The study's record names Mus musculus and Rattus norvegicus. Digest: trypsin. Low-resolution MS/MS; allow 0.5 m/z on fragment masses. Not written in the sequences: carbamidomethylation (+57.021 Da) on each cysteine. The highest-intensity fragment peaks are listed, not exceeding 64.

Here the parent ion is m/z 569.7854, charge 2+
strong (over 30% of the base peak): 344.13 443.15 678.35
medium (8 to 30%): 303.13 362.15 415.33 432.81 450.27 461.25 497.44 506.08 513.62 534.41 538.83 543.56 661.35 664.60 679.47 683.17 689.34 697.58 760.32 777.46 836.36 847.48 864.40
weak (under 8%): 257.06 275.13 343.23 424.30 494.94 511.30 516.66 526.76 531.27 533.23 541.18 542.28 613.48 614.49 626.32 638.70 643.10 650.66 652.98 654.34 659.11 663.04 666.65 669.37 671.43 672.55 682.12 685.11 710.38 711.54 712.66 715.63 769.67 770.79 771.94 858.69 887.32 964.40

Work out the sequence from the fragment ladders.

Precursor record: m/z 569.7854 | charge 2+ | neutral mass 1137.556 Da.

The y ions, taken from the C-terminus, build up from water plus a proton (19.018):
y2 303.13: +284.11 = a gap consistent with F + H, or H + M(+15.99), or K/Q + R
y3 450.27: +147.14 = F
y5 678.35: +228.08 = a gap consistent with D + L/I, or E + V, or M + P, or N + N
y6 777.46: +99.11 = V
y7 864.40: +86.94 = S
Last y -> MH+ (whole peptide): 274.16 = a gap consistent with C(+57.02) + N, or H + H

Start at 1.007 (a proton) and follow the b series from the N-terminus:
b2 275.13: +274.12 = a gap consistent with C(+57.02) + N, or H + H
b3 362.15: +87.02 = S
b4 461.25: +99.10 = V
b6 689.34: +228.09 = a gap consistent with D + L/I, or E + V, or M + P, or N + N
b7 836.36: +147.02 = F
b8 964.40: +128.04 = K/Q
Remaining mass between the last b ion and MH+ - H2O: 156.15 = R

What the steps support is <274.12>SV<228.09>F(K/Q)R; they leave the rest open.

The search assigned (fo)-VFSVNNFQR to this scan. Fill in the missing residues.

The gap of 274.12 is (fo)-VF, calculated 274.132.
The gap of 228.09 is NN, calculated 228.086.
The peptide's calculated mass is 1137.557 Da.

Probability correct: 90%
What each peak is: 678.35: y5; 443.15: b4-18; 344.13: b3-18; 661.35: y5-17 or a6; 836.36: b7; 450.27: y3; 864.40: y7; 777.46: y6; 461.25: b4; 432.81: y7^2; 847.48: y7-17; 760.32: y6-17; 679.47: y5 M+1; 303.13: y2; 362.15: b3; 689.34: b6; 497.44: y8-18^2; 275.13: b2; 257.06: b2-18; 964.40: b8